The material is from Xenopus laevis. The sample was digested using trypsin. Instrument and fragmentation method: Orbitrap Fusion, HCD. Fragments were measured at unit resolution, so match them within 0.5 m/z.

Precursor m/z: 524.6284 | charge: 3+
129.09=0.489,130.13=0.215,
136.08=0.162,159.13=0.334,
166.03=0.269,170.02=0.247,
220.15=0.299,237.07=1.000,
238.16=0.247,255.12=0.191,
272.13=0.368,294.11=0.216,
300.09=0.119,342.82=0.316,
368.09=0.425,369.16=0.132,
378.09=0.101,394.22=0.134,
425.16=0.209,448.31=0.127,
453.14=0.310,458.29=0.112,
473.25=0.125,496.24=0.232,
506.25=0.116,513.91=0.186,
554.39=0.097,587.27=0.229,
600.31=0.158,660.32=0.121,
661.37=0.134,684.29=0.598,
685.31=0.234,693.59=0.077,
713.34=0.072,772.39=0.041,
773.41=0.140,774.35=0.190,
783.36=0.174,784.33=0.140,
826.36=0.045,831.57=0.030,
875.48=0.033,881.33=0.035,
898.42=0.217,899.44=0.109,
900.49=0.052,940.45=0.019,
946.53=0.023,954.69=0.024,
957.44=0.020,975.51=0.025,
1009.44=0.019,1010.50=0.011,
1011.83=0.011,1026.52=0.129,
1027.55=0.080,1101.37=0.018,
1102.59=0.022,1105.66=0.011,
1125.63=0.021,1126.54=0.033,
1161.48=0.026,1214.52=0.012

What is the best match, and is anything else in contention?
WLFVKDVPNGQLR - very strong

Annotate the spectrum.
W immonium 159.13; y4^2+ 237.07; a2 272.13; y5^2+ 294.11; b2 300.09; y6^2+ 342.82; y11^3+ 425.16; y4 473.25; y9^2+ 513.91; y10-H2O^2+ 554.39; y5 587.27; y6 684.29; y6 isotope 685.31; y12^2+ 693.59; b6-NH3 772.39; y7 783.36; y8-NH3 881.33; y8 898.42; y8 isotope 899.44; y9 1026.52; y9 isotope 1027.55; y10 1125.63

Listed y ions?
y4, y5, y6, y7, y8, y9, y10, y11 and y12.

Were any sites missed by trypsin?
1 left uncut: after K5.

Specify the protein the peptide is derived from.
YTH domain-containing family protein (XELAEV_18012082mg, A0A974HYD7), residues 418 to 430 (shared; other genes: 3).